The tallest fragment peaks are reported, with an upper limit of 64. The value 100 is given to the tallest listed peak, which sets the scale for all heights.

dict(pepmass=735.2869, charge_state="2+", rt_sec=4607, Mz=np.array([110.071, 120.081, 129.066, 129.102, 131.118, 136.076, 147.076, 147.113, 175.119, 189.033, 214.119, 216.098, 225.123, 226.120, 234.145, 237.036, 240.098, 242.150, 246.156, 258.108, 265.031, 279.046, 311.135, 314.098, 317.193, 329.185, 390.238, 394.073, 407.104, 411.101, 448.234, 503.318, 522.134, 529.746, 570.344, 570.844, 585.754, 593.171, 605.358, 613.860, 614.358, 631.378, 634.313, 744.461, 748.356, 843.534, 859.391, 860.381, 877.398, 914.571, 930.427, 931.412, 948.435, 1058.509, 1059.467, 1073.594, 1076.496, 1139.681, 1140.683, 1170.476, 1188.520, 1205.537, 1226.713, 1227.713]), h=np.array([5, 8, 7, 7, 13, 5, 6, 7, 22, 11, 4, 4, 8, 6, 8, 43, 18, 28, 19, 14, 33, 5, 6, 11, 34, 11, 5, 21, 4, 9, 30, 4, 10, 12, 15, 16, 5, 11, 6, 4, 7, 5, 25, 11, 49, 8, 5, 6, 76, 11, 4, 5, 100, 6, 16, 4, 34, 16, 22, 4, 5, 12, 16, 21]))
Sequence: DC[Methylthio]EQAENWMAAR
Confidence in the match: very high, 99%
Modifications: methylthio (MMTS) blocking on C2
Chemical formula: C58H88N18O21S3
Precursor mass error: +4.0 ppm
Matched intensity: 63%
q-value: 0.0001
Measured neutral mass: 1468.559 Da
Explained peaks: [(948.435, "y8"), (877.398, "y7"), (748.356, "y6"), (237.036, "a2"), (317.193, "y3"), (1076.496, "y9"), (265.031, "b2"), (448.234, "y4"), (634.313, "y5"), (175.119, "y1"), (394.073, "b3"), (246.156, "y2"), (240.098, "int(EQ-H2O)"), (1059.467, "y9-NH3"), (258.108, "int(EQ)"), (1205.537, "y10"), (529.746, "y9-H2O 2+"), (593.171, "b5"), (522.134, "b4"), (1188.520, "y10-NH3"), (931.412, "y8-NH3"), (279.046, "int(C[Methylthio]E)"), (859.391, "y7-H2O"), (930.427, "y8-H2O"), (407.104, "int(C[Methylthio]EQ)")]
Likely interfering peptide: LQSPQAVLQLGVSK, charge 2, m/z 734.43; its peaks: y1 147.113, y2 234.145, b2 242.150, y5 503.318, y6 631.378, y7 744.461, y8 843.534, y9 914.571, y11 1139.681, y12 1226.713

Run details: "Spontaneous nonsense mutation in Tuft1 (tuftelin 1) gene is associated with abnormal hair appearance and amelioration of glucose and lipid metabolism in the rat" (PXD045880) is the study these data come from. The sample is from Rattus norvegicus. The sample: strain: BXH6 recombinant inbred; material: liver; genotype: Tuft1 nonsense mutant. Digestion enzyme: trypsin. The mass spectrometer used was Orbitrap Exploris 480, with HCD as the fragmentation method.